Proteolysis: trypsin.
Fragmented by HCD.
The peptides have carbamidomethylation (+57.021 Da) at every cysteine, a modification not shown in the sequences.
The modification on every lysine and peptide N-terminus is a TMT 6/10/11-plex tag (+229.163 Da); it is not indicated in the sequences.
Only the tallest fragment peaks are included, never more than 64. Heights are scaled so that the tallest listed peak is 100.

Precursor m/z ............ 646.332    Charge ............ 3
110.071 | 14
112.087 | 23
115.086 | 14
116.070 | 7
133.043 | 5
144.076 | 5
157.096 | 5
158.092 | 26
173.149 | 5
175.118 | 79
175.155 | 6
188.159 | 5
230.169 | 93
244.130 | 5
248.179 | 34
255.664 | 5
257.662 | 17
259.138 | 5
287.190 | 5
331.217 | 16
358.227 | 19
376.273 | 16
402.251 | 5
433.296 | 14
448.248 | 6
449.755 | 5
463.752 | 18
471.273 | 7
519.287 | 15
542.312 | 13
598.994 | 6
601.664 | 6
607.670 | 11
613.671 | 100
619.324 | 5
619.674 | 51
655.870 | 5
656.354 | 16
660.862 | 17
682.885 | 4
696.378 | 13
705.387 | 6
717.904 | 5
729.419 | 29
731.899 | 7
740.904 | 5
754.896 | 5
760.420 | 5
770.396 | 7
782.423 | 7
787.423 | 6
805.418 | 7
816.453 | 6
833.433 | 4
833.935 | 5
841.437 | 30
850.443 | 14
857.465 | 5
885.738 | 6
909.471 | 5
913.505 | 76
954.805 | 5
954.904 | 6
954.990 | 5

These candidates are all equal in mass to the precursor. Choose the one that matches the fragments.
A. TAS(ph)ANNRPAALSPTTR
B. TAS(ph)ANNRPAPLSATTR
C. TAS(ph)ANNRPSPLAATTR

C, TAS(ph)ANNRPSPLAATTR. The b and y ion matches total 5 for A, 6 for B and 8 for C.

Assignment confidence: 0.99
Matched peaks:
- 175.118: y1
- 448.248: y4
- 519.287: y5
- 729.419: y7
- 816.453: y8
- 913.505: y9
- 331.217: b1
- 402.251: b2
- 158.092: y1-17
- 259.138: y2-17
- 754.896: y15-98^2
- 471.273: b3-98
- 542.312: b4-98
- 656.354: b5-98
- 770.396: b6-98
- 463.752: b7-98^2
- 660.862: b11-98^2
- 696.378: b12-98^2
- 731.899: b13-98^2
- 782.423: b14-98^2
- 613.671: p-98^3
- 244.130: AAT internal
- 112.087: imm. R-17
- 230.169: tag ion